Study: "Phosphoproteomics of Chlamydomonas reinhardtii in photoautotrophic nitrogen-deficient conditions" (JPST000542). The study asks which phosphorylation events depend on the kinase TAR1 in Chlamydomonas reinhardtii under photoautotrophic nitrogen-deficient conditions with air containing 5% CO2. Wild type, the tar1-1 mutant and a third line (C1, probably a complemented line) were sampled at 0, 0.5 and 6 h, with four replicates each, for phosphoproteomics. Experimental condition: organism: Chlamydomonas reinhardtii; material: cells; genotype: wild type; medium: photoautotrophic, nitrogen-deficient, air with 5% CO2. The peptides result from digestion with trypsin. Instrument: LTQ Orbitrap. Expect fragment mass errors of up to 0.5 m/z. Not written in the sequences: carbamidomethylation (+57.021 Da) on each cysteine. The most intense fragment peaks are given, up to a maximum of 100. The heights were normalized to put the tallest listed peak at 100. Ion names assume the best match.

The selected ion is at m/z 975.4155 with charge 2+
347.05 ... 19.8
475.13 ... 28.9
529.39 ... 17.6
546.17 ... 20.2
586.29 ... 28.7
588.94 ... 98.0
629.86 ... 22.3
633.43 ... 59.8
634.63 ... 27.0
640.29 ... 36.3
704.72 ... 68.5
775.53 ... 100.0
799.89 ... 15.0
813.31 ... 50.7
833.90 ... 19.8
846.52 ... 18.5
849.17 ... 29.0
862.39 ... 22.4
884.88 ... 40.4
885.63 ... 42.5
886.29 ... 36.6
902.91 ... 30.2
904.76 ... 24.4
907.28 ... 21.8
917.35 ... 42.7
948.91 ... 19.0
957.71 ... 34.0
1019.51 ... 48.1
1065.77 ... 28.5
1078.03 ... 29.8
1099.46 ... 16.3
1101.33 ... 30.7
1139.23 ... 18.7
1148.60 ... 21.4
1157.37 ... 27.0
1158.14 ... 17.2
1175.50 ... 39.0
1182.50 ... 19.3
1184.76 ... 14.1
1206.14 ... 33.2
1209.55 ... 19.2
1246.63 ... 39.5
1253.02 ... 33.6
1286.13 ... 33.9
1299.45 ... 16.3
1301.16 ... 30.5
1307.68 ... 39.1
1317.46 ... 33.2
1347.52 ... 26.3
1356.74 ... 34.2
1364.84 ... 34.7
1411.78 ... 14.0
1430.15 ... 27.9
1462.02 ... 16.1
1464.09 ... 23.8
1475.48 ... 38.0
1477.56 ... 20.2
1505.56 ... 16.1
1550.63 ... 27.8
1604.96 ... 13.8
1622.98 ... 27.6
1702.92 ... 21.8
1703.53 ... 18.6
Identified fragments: y7 633.43, y9 +AA 775.53, y12(2+) +PHS(ph) 588.94, b12 1175.50, b13 +A 1246.63, b14 +A 1317.46, y6-17 529.39, b6-17 586.29, b13-98 1148.60, y17(2+) or y18-98(2+) 813.31
Candidate peptides: {"VAGPT(ph)PGGGPHS(ph)AASGSGIGR": "90%"}
Elemental formula: C74H122N26O32P2 | Calculated mass: 1948.8194 Da | Precursor error: -1.5 ppm | Explained intensity: 25% | Bond coverage: 4 of 20 | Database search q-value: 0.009 | Neutral mass: 1948.816 Da | Residues the ladder does not order: V1-G9, P10-S12, S15-R21